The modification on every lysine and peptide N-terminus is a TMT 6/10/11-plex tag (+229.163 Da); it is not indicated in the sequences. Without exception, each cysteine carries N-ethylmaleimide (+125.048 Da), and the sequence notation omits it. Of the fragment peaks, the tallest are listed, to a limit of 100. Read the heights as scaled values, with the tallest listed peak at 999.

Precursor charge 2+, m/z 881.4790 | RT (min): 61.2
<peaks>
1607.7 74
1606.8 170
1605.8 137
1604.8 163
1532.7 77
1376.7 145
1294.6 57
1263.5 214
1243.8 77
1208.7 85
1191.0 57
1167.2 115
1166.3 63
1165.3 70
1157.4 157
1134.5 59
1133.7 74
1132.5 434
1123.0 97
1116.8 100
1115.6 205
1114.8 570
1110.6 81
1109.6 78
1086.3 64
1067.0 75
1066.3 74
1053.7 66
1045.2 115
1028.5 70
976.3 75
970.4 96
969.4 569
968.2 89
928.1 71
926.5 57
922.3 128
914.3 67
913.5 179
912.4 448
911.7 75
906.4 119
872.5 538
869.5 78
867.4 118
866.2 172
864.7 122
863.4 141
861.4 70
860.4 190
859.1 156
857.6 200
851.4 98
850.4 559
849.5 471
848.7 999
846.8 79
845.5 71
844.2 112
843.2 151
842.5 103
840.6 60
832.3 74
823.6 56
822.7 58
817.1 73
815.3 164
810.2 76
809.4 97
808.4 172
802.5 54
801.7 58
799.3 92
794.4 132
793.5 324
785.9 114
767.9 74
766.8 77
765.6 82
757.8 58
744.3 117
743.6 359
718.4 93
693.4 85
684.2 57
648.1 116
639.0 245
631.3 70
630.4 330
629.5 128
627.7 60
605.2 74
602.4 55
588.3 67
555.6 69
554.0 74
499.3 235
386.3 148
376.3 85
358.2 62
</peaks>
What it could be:
1) GVLMYGPPGCGK - confident, 99%
Calculated monoisotopic mass: 1760.9359 Da
Error: +4.3 ppm
Share of listed intensity explained: 34%
Cleavages seen: 8 of 11
Source protein: 26S proteasome regulatory subunit 6B (Psmc4, P54775)
Position in protein: 201-212
Neutral mass: 1760.943 Da
Order not shown by the fragments: G1-V2, G9-G11
Marked peaks:
376.3 y1
718.4 y4
815.3 y5
912.4 y6
969.4 y7
1132.5 y8
1263.5 y9
1376.7 y10
386.3 b2
499.3 b3
630.4 b4
793.5 b5
850.4 b6
832.3 b6-H2O
602.4 a4
872.5 precursor-H2O 2+
631.3 b4 13C
794.4 b5 13C
851.4 b6 13C
913.5 y6 13C
970.4 y7 13C

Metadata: Origin (species): Mus musculus. Tissue homogenized with TCEP and iodoacetamide or NEM alkylation, LysC/trypsin digestion, C18 SPE; nanoLC C18 180 min gradient, data-dependent MS/MS on Orbitrap (Fusion/Velos), some experiments with TMT SPS-MS3 quantitation. Protein cleavage by trypsin. Fragmentation: CID; instrument: LTQ Orbitrap Velos. Fragment masses are of low resolution, good to about 0.5 m/z.